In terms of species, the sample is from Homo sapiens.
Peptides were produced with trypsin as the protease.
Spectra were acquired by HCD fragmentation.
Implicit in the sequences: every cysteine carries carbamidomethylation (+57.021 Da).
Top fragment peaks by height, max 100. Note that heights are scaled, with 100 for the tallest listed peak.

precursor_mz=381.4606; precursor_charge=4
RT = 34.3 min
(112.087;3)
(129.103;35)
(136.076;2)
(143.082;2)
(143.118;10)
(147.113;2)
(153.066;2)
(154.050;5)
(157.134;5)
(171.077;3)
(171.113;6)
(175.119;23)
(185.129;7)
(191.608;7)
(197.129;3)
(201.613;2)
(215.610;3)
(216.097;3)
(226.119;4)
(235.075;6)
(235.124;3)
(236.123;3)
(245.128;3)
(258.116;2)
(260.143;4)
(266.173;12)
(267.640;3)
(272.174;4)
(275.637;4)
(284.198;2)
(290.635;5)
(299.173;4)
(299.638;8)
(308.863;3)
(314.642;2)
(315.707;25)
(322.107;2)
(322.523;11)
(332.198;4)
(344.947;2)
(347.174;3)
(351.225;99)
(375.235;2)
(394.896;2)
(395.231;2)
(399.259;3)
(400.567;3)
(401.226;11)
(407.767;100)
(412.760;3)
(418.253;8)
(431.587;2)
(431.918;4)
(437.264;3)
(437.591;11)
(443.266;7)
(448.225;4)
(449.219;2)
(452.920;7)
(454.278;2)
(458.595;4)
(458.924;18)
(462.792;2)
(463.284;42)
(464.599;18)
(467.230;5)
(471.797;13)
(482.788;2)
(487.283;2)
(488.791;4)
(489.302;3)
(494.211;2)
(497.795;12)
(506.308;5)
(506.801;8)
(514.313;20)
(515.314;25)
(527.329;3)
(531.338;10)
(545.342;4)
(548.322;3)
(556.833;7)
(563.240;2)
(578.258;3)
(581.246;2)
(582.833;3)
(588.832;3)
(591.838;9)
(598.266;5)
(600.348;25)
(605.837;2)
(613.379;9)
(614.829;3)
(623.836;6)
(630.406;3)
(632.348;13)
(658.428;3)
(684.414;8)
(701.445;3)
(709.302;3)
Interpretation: MKSM[Oxidation]SQLAVLSRR
ID confidence: 0.99
Also possible: none close
Calculated monoisotopic mass: 1521.8120 Da; Taxon: Homo sapiens; Precursor neutral mass: 1521.813 Da; Order taken from the database: S11-R12
Ion assignments:
m/z 175.119: y1 +R
m/z 418.253: y3 +SR
m/z 531.338: y4 +L
m/z 266.173: y4++
m/z 630.406: y5 +V
m/z 315.707: y5++
m/z 701.445: y6 +A
m/z 351.225: y6++
m/z 407.767: y7++ +L
m/z 471.797: y8++ +Q
m/z 515.314: y9++ +S
m/z 588.832: y10++ +M[Oxidation]
m/z 632.348: y11++ +S
m/z 464.599: y12+++ +K
m/z 260.143: b2 +MK
m/z 347.174: b3 +S
m/z 494.211: b4 +M[Oxidation]
m/z 581.246: b5 +S
m/z 709.302: b6 +Q
m/z 401.226: y3-NH3
m/z 514.313: y4-NH3
m/z 613.379: y5-NH3
m/z 684.414: y6-NH3
m/z 462.792: y8-H2O++
m/z 463.284: y8-NH3++
m/z 506.308: y9-H2O++
m/z 506.801: y9-NH3++
m/z 556.833: y10-CH4SO++
m/z 600.348: y11-CH4SO++
m/z 623.836: y11-NH3++
m/z 143.118: AV-CO internal
m/z 157.134: LA-CO internal
m/z 171.113: AV internal
m/z 185.129: LA internal
m/z 216.097: SQ internal
m/z 235.075: SM[Oxidation] internal
m/z 284.198: LAV internal
m/z 322.107: SM[Oxidation]S internal
m/z 112.087: immonium R-NH3